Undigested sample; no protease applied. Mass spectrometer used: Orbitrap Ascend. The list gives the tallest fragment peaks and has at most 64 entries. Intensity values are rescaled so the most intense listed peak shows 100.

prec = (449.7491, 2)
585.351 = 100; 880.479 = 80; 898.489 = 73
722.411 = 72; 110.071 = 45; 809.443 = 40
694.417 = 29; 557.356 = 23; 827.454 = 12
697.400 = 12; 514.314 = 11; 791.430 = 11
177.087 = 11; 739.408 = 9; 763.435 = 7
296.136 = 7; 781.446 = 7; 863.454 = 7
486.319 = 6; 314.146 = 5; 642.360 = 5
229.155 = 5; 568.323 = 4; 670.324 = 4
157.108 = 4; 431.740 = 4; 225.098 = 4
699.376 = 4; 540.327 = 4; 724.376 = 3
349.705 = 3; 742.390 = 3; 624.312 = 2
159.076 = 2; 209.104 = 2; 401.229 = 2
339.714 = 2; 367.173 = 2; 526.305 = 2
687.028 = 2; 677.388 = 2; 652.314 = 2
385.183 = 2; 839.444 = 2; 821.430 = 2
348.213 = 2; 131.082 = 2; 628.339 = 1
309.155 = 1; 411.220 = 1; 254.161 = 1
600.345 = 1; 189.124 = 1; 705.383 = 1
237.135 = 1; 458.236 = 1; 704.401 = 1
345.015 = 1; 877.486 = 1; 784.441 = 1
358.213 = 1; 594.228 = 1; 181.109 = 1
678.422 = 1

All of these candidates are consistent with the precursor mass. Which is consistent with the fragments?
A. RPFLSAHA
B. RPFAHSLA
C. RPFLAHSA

RPFLAHSA, option C.

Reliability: confident, 99%
Peak assignments: 177.087 is y2, 314.146 is y3, 385.183 is y4, 742.390 is y7, 254.161 is b2, 401.229 is b3, 514.314 is b4, 585.351 is b5, 722.411 is b6, 809.443 is b7, 159.076 is y2-18, 296.136 is y3-18, 367.173 is y4-18, 724.376 is y7-18, 237.135 is b2-17, 568.323 is b5-17, 704.401 is b6-18, 705.383 is b6-17, 791.430 is b7-18, 486.319 is a4, 557.356 is a5, 694.417 is a6, 781.446 is a7, 898.489 is parent, 181.109 is int(AH-28), 209.104 is int(AH), 225.098 is int(HS), 358.213 is int(PFL), 110.071 is imm H